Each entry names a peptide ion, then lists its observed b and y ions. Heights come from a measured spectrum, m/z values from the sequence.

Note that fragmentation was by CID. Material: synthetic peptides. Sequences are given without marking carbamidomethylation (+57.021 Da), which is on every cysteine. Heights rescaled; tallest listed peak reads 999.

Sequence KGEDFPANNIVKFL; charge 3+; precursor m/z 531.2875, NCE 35
(215.600, 20) [b4^2+]
(279.170, 100) [y2]
(310.213, 30) [y5^2+]
(315.166, 20) [b3]
(337.661, 50) [b6^2+]
(367.234, 70) [y6^2+]
(373.179, 40) [b7^2+]
(407.265, 160) [y3]
(424.255, 90) [y7^2+]
(430.193, 130) [b4]
(459.774, 80) [y8^2+]
(487.222, 430) [b9^2+]
(506.334, 999) [y4]
(508.300, 190) [y9^2+]
(543.764, 649) [b10^2+]
(577.262, 130) [b5]
(581.835, 50) [y10^2+]
(593.299, 120) [b11^2+]
(619.418, 120) [y5]
(639.348, 30) [y11^2+]
(657.346, 180) [b12^2+]
(674.314, 100) [b6]
(703.869, 60) [y12^2+]
(730.880, 579) [b13^2+]
(732.380, 10) [y13^2+]
(733.461, 70) [y6]
(745.352, 80) [b7]
(847.504, 30) [y7]
(859.394, 50) [b8]
(973.437, 160) [b9]
(1185.590, 20) [b11]

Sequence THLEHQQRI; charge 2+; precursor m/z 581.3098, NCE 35
(239.114, 629) [b2]
(288.203, 110) [y2]
(341.193, 40) [y5^2+]
(352.198, 440) [b3]
(405.714, 20) [y6^2+]
(416.262, 150) [y3]
(462.257, 130) [y7^2+]
(481.241, 280) [b4]
(515.763, 529) [b8^2+]
(530.786, 370) [y8^2+]
(544.320, 330) [y4]
(618.299, 130) [b5]
(681.379, 579) [y5]
(746.358, 100) [b6]
(810.422, 759) [y6]
(874.417, 50) [b7]
(923.506, 999) [y7]

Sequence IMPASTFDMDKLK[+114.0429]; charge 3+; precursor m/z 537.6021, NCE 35
(245.132, 130) [b2]
(261.156, 20) [y1]
(374.240, 20) [y2]
(432.218, 10) [y6^2+]
(500.254, 20) [b5]
(502.335, 10) [y3]
(617.362, 30) [y4]
(619.283, 20) [b11^2+]
(675.825, 20) [b12^2+]
(683.837, 999) [y11^2+]
(748.402, 20) [y5]
(749.357, 40) [y12^2+]
(863.429, 20) [y6]

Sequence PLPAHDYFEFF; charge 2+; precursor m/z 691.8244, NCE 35
(211.144, 50) [b2]
(313.155, 210) [y2]
(379.234, 10) [b4]
(442.197, 20) [y3]
(471.229, 40) [b8^2+]
(516.293, 50) [b5]
(535.751, 280) [b9^2+]
(586.756, 140) [y9^2+]
(589.266, 40) [y4]
(609.285, 999) [b10^2+]
(631.320, 70) [b6]
(752.329, 30) [y5]
(794.383, 110) [b7]
(867.356, 20) [y6]
(941.452, 130) [b8]
(1004.415, 20) [y7]
(1070.494, 500) [b9]
(1172.505, 310) [y9]
(1217.563, 80) [b10]

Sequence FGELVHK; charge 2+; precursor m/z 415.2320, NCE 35
(147.113, 200) [y1]
(205.097, 609) [b2]
(248.666, 20) [y4^2+]
(284.172, 310) [y2]
(313.187, 90) [y5^2+]
(334.140, 430) [b3]
(342.179, 330) [b6^2+]
(383.240, 380) [y3]
(447.224, 200) [b4]
(496.324, 619) [y4]
(546.292, 90) [b5]
(625.367, 759) [y5]
(682.388, 999) [y6]
(683.351, 829) [b6]